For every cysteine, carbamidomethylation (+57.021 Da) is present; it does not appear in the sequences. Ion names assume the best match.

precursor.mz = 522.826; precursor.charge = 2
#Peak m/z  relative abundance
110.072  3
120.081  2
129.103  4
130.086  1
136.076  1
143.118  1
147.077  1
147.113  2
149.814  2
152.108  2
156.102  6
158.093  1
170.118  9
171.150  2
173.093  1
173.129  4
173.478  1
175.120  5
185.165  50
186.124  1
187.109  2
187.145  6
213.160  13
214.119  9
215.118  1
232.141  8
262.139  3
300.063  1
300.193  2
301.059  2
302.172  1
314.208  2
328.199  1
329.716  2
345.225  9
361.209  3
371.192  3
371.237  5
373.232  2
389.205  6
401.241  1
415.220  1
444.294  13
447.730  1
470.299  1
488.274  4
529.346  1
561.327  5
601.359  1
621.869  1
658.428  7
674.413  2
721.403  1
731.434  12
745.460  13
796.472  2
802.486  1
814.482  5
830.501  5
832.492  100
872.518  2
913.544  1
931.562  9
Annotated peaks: 175.120 = y1, 232.141 = y2, 345.225 = y3, 444.294 = y4, 658.428 = y5, 329.716 = y5^2+, 745.460 = y6, 373.232 = y6^2+, 832.492 = y7, 931.562 = y8, 213.160 = b2, 300.193 = b3, 601.359 = b5, 158.093 = y1-17, 328.199 = y3-17, 814.482 = y7-18, 913.544 = y8-18, 185.165 = a2, 187.109 = int(VS), 302.172 = int(SK[hydroxyisobutyryl]), 314.208 = int(K[hydroxyisobutyryl]V), 371.192 = int(SSK[hydroxyisobutyryl]-18), 389.205 = int(SSK[hydroxyisobutyryl]), 401.241 = int(SK[hydroxyisobutyryl]V), 488.274 = int(VSSK[hydroxyisobutyryl])
Putative peptide: LVSSK[hydroxyisobutyryl]VIGR, 0.90
Modified residues: hydroxyisobutyrylation on K5
Elemental formula: C46H85N13O14
Calculated monoisotopic mass: 1043.6339 Da
Share of listed intensity explained: 70%
Source protein: Neurofibromin (Nf1, Q04690)
Organism: Mus musculus
Measured neutral mass: 1043.637 Da

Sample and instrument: The sample was prepared from Mus musculus. The proteins had been digested by trypsin. Instrument and fragmentation method: Q Exactive Plus, HCD.